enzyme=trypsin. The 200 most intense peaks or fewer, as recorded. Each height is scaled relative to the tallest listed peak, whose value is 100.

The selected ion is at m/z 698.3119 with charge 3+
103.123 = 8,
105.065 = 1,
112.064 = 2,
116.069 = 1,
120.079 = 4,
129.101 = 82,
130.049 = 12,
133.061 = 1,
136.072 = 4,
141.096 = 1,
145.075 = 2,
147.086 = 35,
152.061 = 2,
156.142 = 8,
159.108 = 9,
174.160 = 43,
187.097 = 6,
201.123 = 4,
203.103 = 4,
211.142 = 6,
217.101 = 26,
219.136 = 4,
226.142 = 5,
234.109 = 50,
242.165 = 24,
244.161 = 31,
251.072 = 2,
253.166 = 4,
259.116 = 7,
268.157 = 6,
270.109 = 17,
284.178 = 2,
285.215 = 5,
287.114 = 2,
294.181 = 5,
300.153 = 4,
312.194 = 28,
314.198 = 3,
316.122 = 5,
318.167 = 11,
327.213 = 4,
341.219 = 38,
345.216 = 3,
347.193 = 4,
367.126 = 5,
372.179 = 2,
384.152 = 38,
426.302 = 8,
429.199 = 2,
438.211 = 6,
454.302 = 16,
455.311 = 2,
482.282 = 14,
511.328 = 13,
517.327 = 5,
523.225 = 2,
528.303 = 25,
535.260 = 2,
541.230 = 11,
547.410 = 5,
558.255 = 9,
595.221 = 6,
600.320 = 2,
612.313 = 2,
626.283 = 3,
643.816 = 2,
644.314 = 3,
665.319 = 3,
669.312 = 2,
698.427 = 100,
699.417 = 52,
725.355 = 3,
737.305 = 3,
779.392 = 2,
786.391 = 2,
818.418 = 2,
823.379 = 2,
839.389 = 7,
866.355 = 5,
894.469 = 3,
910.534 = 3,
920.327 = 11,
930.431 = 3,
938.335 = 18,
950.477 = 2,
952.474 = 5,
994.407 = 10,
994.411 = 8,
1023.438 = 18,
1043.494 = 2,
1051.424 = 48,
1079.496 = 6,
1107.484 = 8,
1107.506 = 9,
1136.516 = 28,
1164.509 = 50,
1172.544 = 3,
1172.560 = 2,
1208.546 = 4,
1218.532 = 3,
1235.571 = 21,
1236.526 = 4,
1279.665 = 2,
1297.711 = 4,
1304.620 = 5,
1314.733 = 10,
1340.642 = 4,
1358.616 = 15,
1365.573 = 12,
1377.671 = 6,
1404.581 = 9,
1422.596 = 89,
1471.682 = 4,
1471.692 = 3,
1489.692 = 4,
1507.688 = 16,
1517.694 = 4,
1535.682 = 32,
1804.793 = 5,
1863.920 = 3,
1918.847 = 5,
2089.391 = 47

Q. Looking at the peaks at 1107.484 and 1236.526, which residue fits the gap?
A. Difference 129.042, in line with glutamate (E) (residue mass 129.043).

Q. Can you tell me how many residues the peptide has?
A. Length: 19 residues.

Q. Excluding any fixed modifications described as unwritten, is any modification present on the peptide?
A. The answer is yes: oxidation on M4.

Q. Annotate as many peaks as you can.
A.
558.255,y6
737.305,b6
866.355,b7
994.407,b8
1107.484,b9
1236.526,b10
1365.573,b11
1422.596,b12
1535.682,b13
1804.793,b16
1918.847,b17
541.230,y6-NH3
839.389,y9-H2O
1043.494,b9-CH4SO
1218.532,b10-H2O
1404.581,b12-H2O
1471.682,b13-CH4SO
1517.694,b13-H2O
1079.496,a9
1208.546,a10
1507.688,a13

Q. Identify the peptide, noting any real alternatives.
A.
1. SVEM[Oxidation]HHEQLEEGLPGDNVG (95%)

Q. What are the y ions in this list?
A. y6.

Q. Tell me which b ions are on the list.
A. b6, b7, b8, b9, b10, b11, b12, b13, b16 and b17.

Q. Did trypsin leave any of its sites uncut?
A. No missed sites.

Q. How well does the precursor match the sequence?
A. Calculation gives m/z 698.3129, hence an error of -1.4 ppm.